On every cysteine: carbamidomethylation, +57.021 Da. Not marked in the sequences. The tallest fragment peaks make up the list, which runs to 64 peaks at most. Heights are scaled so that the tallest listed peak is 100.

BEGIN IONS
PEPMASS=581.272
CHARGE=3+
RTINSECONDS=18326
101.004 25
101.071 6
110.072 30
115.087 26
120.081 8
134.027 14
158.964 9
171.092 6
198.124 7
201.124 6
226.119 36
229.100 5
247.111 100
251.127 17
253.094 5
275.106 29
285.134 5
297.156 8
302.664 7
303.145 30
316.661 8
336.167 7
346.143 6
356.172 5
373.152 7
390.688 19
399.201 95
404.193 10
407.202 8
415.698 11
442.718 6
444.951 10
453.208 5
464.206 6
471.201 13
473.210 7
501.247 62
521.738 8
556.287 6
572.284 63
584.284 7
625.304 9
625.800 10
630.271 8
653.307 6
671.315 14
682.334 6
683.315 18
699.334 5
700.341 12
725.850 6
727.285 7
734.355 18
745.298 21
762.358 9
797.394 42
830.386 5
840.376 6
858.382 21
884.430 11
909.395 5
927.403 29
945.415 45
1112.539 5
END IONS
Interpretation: CLAFHDISPQAPTHF via the M+1 peak [0.90]
Chemical formula: C79H113N21O22S; Monoisotopic mass: 1739.8090 Da; Explained intensity: 55%; Backbone bonds with an ion: 10 of 14; From protein: Adenosine 5'-monophosphoramidase HINT1 (HINT1, P49773); Location: 38-52; Taxon: Homo sapiens; Stretches of unproven order: C1-L2, A3-F4, D6-I7, H14-F15
Peak assignments: 303.145 = y2, 404.193 = y3, 501.247 = y4, 251.127 = y4++, 572.284 = y5, 700.341 = y6, 797.394 = y7, 399.201 = y7++, 884.430 = y8, 442.718 = y8++, 1112.539 = y10, 625.304 = y11++, 734.355 = y13++, 285.134 = y2-H2O, 682.334 = y6-H2O, 683.315 = y6-NH3, 390.688 = y7-NH3++, 198.124 = internal-PQ-CO, 201.124 = internal-IS, 226.119 = internal-PQ, 253.094 = internal-HD, 297.156 = internal-PQA, 336.167 = internal-PTH, 356.172 = internal-AFH, 407.202 = internal-APTH, 453.208 = internal-HDIS, 471.201 = internal-AFHD, 101.071 = immonium Q, 110.072 = immonium H, 120.081 = immonium F, 625.800 = y11++ isotope

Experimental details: The material is from Homo sapiens. Sample conditions: extract: multidrug inhibitor bead kinase enrichment; method: 2 m monolithic silica-C18 column, Q Exactive. Note that fragmentation was by HCD.